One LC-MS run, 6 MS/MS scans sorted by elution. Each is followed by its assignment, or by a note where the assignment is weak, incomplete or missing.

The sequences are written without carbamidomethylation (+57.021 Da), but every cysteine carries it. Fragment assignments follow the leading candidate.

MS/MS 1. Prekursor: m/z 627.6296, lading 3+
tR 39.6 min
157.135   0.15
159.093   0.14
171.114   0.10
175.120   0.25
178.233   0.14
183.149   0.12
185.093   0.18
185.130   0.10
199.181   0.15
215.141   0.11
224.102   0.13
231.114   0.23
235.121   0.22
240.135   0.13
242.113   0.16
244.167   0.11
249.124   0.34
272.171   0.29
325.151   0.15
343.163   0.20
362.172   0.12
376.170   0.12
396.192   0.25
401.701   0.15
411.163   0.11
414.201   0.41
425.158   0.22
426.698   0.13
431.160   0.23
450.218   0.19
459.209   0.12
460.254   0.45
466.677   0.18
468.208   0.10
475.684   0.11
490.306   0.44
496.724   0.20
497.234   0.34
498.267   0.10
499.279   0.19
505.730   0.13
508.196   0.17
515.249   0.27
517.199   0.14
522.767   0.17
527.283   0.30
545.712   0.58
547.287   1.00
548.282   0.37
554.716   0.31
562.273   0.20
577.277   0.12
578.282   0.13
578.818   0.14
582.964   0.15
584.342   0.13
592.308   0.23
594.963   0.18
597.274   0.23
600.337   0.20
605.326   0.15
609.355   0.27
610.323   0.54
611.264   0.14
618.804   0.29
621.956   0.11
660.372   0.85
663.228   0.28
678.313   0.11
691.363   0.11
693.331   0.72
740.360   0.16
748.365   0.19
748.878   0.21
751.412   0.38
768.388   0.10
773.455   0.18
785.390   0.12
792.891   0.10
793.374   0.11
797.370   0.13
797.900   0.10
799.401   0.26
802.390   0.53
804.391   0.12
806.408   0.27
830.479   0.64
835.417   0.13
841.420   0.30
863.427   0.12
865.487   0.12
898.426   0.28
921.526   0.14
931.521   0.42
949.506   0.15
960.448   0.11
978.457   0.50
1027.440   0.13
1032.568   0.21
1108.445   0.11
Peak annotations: 175.120 [y1 +R], 460.254 [y4 +PST], 547.287 [y5 +S], 660.372 [y6 +L], 773.455 [y7 +L], 830.479 [y8 +G], 931.521 [y9 +T], 1032.568 [y10 +T], 663.228 [b5], 425.158 [b6^2+ +W], 475.684 [b7^2+ +T], 554.716 [b9^2+ +TG], 611.264 [b10^2+ +L], 450.218 [b4-H3PO4], 376.170 [b6-H3PO4^2+], 426.698 [b7-H3PO4^2+], 466.677 [b7-H2O^2+], 517.199 [b8-H2O^2+], 505.730 [b9-H3PO4^2+], 545.712 [b9-H2O^2+], 562.273 [b10-H3PO4^2+], 621.956 [precursor-NH3^3+], 159.093 [immonium W]
Call: RS[Phospho]SHDWTTGLLSPSTR, low, 50%; else RSS[Phospho]HDWTTGLLSPSTR, low, 50%
Organism: Mus musculus

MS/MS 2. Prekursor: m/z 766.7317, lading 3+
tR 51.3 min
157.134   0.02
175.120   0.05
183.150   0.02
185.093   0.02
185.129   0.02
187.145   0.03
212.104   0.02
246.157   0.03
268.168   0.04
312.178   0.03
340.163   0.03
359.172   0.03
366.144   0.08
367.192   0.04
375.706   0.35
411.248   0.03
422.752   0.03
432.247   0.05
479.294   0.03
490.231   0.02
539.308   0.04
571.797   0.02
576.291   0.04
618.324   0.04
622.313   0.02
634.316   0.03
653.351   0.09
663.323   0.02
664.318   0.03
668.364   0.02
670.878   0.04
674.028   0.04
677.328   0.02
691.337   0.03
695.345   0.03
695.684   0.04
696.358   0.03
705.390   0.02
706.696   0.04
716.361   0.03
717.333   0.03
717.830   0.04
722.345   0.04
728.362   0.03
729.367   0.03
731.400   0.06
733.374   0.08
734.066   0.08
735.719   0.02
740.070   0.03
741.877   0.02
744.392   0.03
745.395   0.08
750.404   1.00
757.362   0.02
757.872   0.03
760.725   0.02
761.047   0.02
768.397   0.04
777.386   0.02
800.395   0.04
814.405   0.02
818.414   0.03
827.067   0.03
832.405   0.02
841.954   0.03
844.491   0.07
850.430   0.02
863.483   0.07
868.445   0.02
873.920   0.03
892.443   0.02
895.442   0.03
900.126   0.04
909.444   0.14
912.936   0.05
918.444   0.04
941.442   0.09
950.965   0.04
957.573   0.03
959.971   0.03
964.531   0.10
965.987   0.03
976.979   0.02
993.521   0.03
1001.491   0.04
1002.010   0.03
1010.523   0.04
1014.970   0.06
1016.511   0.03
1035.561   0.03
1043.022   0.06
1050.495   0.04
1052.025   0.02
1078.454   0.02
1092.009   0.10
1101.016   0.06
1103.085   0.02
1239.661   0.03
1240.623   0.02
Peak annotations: 175.120 [y1 +R], 246.157 [y2 +A], 490.231 [y4 +DE], 618.324 [y5 +K], 731.400 [y6 +I], 844.491 [y7 +L], 422.752 [y7^2+], 957.573 [y8 +I], 479.294 [y8^2+], 670.878 [y12^2+], 818.414 [y14^2+ +KS[Phospho]], 976.979 [y17^2+ +GM[Oxidation]L], 695.345 [y18^3+ +M], 663.323 [b6], 705.390 [y13-H3PO4^2+], 993.521 [y18-H3PO4^2+], 622.313 [b12-H3PO4^2+], 832.405 [b15-NH3^2+], 187.145 [a2], 734.066 [precursor-H3PO4^3+], 745.395 [precursor-CH4SO^3+], 760.725 [precursor-H2O^3+], 761.047 [precursor-NH3^3+], 695.684 [y18^3+ iso1]
Call: LTMGM[Oxidation]LKS[Phospho]PNTAILIKDEAR, low, 50%; else LTM[Oxidation]GMLKS[Phospho]PNTAILIKDEAR, low, 40%
Organism: Mus musculus

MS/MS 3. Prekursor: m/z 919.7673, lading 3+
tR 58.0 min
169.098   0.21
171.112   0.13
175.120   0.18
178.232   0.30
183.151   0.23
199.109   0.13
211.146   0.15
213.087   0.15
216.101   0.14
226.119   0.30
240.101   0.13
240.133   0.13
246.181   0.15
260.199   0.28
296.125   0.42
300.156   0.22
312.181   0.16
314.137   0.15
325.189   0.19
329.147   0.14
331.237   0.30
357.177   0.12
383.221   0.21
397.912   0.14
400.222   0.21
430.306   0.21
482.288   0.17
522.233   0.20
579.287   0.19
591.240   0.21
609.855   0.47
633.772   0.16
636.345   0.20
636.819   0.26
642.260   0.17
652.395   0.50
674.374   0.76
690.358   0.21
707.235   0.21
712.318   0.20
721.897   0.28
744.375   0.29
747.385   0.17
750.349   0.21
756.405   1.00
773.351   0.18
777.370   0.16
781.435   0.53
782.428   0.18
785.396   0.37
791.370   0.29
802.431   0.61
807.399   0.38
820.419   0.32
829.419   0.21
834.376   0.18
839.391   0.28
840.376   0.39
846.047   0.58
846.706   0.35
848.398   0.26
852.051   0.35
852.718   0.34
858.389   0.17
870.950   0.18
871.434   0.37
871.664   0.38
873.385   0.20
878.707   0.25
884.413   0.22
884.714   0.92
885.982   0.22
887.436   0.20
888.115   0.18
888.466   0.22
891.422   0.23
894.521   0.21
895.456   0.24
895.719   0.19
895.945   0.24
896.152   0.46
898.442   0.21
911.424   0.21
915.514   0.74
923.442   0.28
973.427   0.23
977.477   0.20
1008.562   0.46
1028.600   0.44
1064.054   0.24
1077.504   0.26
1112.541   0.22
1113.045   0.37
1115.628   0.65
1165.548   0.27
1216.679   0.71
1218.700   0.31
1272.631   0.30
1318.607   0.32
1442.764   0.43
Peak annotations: 175.120 [y1 +R], 312.181 [y2 +H], 383.221 [y3 +A], 482.288 [y4 +V], 652.395 [y6 +GL], 781.435 [y7 +E], 894.521 [y8 +L], 1008.562 [y9 +N], 1218.700 [y11 +PL], 609.855 [y11^2+], 674.374 [y12^2+ +E], 1112.541 [y19^2+], 213.087 [b2-H2O], 314.137 [b3-H2O], 1113.045 [y19^2+ iso1]
Call: ETTSDPSRT[Phospho]PEEEPLNLEGLVAHR, low, 55%; else ETTSDPS[Phospho]RTPEEEPLNLEGLVAHR, very low, 25%; else something else, very low, 20%

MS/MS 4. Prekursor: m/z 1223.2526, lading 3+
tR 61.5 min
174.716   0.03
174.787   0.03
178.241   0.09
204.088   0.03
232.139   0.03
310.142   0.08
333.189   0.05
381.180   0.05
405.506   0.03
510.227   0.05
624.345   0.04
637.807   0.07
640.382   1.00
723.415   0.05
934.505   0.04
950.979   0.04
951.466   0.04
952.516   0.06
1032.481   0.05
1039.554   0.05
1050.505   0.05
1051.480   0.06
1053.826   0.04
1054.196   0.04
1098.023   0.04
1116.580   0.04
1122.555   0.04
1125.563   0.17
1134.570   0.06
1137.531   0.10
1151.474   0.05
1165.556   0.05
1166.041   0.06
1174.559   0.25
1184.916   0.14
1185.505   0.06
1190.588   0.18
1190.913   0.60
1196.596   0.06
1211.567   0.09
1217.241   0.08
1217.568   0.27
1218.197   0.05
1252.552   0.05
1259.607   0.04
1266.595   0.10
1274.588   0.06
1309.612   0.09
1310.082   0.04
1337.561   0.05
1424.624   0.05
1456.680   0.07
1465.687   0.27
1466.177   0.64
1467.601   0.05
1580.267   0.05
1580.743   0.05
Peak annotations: 232.139 [y2 +GR], 333.189 [y3 +T], 640.382 [y6 +PPL], 1050.505 [y10], 1137.531 [y11 +S], 1274.588 [y12 +H], 637.807 [y12^2+], 950.979 [y18^2+], 310.142 [b3 +[Gln->pyro-Glu]-QPT], 381.180 [b4 +A], 510.227 [b5 +E], 1151.474 [b12], 1337.561 [b14 +SV], 1309.612 [b26^2+], 723.415 [y7-H3PO4], 952.516 [y10-H3PO4], 1032.481 [y10-H2O], 1039.554 [y11-H3PO4], 1456.680 [y14-H2O], 1465.687 [b30-H3PO4^2+], 1190.588 [precursor-H3PO4^3+], 1217.241 [precursor-H2O^3+], 1217.568 [precursor-NH3^3+], 1190.913 [precursor-H3PO4^3+ iso1], 1466.177 [b30-H3PO4^2+ iso1]
Call: [Gln->pyro-Glu]-QPTAEGSGSDTHSVESLTAQNLSLHSGTAT[Phospho]PPLTGR, fairly high, 85%; else something else, very low, 15%
Matched intensity: 67%

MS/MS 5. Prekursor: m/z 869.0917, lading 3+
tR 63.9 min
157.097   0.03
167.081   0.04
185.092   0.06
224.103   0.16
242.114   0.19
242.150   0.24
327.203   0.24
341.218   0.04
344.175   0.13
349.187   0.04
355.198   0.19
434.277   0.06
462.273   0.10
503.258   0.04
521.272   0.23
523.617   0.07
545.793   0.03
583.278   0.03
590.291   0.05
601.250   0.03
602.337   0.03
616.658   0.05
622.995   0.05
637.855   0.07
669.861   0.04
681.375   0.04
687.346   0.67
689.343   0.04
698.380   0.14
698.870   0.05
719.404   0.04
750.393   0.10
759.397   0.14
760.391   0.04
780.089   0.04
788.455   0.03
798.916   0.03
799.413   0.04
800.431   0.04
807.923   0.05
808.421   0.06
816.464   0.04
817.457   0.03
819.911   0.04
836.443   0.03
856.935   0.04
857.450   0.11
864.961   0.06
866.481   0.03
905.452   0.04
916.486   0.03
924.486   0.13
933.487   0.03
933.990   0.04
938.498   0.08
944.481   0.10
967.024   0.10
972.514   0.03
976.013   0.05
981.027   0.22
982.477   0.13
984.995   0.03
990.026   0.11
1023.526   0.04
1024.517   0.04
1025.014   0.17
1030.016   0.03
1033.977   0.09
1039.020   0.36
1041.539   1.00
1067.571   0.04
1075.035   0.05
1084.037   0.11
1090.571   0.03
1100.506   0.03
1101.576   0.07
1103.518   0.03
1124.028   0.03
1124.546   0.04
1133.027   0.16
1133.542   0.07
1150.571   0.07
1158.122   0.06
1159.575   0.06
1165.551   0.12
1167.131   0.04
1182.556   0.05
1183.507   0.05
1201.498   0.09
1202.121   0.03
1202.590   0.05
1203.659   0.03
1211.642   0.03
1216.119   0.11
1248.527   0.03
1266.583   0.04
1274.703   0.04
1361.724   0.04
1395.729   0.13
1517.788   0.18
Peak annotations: 1165.551 [y10], 583.278 [y10^2+], 1033.977 [y18^2+], 1133.027 [y20^2+ +PT], 1182.556 [y21^2+ +V], 242.150 [b2 +LQ], 341.218 [b3 +V], 1067.571 [y10-H3PO4], 698.380 [y13-H3PO4^2+], 1084.037 [y20-H3PO4^2+]
Call: LQVPTPEEMSNLTPESS[Phospho]PELAKK, medium, 65%; else LQVPTPEEMSNLTPES[Phospho]SPELAKK, very low, 25%
Organism: Mus musculus

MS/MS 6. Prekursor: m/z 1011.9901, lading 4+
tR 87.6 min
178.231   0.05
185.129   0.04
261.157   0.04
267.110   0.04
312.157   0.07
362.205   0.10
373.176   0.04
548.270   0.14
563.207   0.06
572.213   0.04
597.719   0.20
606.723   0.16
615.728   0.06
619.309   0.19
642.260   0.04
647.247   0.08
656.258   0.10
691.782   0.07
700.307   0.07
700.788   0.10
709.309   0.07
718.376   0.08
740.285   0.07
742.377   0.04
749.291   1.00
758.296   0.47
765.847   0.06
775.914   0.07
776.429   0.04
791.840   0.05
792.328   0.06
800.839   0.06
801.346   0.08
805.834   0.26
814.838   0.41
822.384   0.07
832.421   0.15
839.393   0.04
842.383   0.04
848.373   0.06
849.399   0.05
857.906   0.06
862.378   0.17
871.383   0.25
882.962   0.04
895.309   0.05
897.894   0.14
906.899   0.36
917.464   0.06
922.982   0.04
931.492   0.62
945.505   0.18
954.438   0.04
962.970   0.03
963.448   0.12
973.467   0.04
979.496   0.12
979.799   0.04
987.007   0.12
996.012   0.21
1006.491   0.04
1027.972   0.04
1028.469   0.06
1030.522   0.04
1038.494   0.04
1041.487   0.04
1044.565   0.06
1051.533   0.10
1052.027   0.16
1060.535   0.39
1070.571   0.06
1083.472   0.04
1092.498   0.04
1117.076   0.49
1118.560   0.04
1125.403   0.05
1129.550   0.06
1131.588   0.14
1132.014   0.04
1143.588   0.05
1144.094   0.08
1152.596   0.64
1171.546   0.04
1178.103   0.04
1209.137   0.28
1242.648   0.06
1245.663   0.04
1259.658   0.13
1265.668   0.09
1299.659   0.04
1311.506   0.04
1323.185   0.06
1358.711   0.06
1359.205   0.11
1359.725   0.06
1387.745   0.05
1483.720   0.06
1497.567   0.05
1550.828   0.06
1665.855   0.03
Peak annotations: 261.157 [y3 +GGK], 362.205 [y4 +T], 548.270 [y6 +GE], 619.309 [y7 +A], 718.376 [y8 +V], 832.421 [y9 +N], 945.505 [y10 +L], 1044.565 [y11 +V], 1259.658 [y13 +QS], 1550.828 [y15 +YK], 775.914 [y15^2+], 1665.855 [y16 +D], 882.962 [y17^2+ +V], 931.492 [y18^2+ +P], 996.012 [y19^2+ +E], 1060.535 [y20^2+ +E], 1117.076 [y21^2+ +L], 1152.596 [y22^2+ +A], 1209.137 [y23^2+ +L], 1265.668 [y24^2+ +L], 1323.185 [y25^2+ +D], 1358.711 [y26^2+ +A], 267.110 [b2 +EH], 572.213 [b9^2+], 615.728 [b10^2+ +S], 700.788 [b12^2+ +VA], 758.296 [b13^2+ +D], 814.838 [b14^2+ +L], 871.383 [b15^2+ +L], 906.899 [b16^2+ +A], 963.448 [b17^2+ +L], 1027.972 [b18^2+ +E], 1242.648 [y13-NH3], 922.982 [y18-NH3^2+], 987.007 [y19-H2O^2+], 1051.533 [y20-H2O^2+], 1052.027 [y20-NH3^2+], 1143.588 [y22-H2O^2+], 1144.094 [y22-NH3^2+], 895.309 [b7-H2O], 1125.403 [b9-H2O], 563.207 [b9-H2O^2+], 606.723 [b10-H2O^2+], 1311.506 [b11-H2O], 656.258 [b11-H2O^2+], 691.782 [b12-H2O^2+], 1497.567 [b13-H2O], 709.309 [b13-H3PO4^2+], 749.291 [b13-H2O^2+], 765.847 [b14-H3PO4^2+], 805.834 [b14-H2O^2+], 822.384 [b15-H3PO4^2+], 862.378 [b15-H2O^2+], 857.906 [b16-H3PO4^2+], 897.894 [b16-H2O^2+], 954.438 [b17-H2O^2+], 1083.472 [b19-H2O^2+], 1132.014 [b20-H2O^2+], 185.129 [internal LA], 312.157 [internal PVD], 373.176 [internal SVAD], 1028.469 [b18^2+ iso1], 1359.205 [y26^2+ iso1]
Call: EHS[Phospho]NEHVTESVADLLALEEPVDYKQSVLNVAGETGGK, high, 98%
Matched intensity: 82%
Organism: Mus musculus

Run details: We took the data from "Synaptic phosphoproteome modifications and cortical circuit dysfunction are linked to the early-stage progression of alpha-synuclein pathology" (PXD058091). The sample derives from Mus musculus. Experimental condition: strain: C57; material: sensorimotor cortex homogenate; treatment: alpha-synuclein preformed fibrils; time: 3 months post-injection; extract: phosphopeptide enrichment (PolyMAC). Digestion: trypsin. Instrument: Orbitrap Fusion Lumos (fragmentation by HCD).